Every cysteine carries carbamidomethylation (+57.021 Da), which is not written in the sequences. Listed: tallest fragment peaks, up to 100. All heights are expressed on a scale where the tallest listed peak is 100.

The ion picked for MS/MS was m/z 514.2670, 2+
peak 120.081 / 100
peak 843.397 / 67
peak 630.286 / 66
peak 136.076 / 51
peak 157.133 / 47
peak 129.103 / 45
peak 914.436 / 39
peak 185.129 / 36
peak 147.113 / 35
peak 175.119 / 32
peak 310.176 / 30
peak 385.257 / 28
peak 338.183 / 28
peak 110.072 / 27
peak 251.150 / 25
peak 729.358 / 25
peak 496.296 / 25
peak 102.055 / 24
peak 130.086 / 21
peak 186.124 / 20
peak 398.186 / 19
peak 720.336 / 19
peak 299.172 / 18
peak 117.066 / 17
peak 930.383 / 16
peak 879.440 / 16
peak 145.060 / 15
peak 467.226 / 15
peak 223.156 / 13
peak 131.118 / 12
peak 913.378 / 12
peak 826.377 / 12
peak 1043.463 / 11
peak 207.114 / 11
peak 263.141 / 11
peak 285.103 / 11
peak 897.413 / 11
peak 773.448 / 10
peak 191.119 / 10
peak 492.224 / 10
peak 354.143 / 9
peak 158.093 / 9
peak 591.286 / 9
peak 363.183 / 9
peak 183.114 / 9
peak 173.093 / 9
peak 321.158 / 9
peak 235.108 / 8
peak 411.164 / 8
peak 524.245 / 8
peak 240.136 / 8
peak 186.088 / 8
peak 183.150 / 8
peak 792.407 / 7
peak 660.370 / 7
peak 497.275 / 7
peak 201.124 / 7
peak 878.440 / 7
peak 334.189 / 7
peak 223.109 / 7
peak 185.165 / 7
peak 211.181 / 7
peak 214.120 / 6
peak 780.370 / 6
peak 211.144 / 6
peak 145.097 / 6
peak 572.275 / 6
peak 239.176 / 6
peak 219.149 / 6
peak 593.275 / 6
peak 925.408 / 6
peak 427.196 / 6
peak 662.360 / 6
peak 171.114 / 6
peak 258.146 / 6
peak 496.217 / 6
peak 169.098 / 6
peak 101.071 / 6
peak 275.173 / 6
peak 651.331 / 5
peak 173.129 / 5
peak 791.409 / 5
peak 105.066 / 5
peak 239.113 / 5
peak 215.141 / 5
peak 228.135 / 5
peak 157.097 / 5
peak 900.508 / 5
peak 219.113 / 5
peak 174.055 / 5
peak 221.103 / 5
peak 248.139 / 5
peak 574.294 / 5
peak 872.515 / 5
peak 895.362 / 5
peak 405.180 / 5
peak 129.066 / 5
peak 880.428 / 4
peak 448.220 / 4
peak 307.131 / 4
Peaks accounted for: y6 843.397; y4 630.286; imm Y 136.076; a2 157.133; y7 914.436; b2 185.129; y1 175.119; y2 338.183; y5 729.358; imm E 102.055; b3 299.172; y3 467.226; y6-NH3 826.377; y7-NH3 897.413; y1-NH3 158.093; y2-NH3 321.158; int. ANVY 448.220; y4-NH3^2 307.131
Likeliest peptide: LANVYEYR (secure)
Formula: C47H70N12O14
Monoisotopic mass: 1026.5134 Da
Mass error: +5.8 ppm
Intensity explained: 35%
Bond coverage: 7 of 7
Measured neutral mass: 1026.519 Da
Specificity: one end was not made by the enzyme

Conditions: Digest: trypsin. The technique used to fragment the peptides was HCD.